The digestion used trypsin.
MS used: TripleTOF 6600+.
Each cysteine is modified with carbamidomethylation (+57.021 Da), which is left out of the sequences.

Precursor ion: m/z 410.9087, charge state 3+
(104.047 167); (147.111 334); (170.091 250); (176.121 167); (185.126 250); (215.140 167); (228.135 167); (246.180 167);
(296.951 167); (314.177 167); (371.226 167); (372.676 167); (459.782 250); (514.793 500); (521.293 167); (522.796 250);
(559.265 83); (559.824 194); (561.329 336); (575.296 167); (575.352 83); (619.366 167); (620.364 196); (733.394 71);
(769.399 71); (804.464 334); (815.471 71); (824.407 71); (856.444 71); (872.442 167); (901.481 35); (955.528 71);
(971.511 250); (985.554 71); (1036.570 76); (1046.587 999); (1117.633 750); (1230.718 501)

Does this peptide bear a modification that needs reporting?
No, there is none to report.

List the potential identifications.
LAEIDKAMLVK - 98%

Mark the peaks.
147.111 = y1+; 185.126 = b2+; 246.180 = y2+; 314.177 = b3+; 514.793 = y9-H2O++; 804.464 = y7+; 872.442 = b8+; 985.554 = b9+; 1046.587 = y9+; 1117.633 = y10+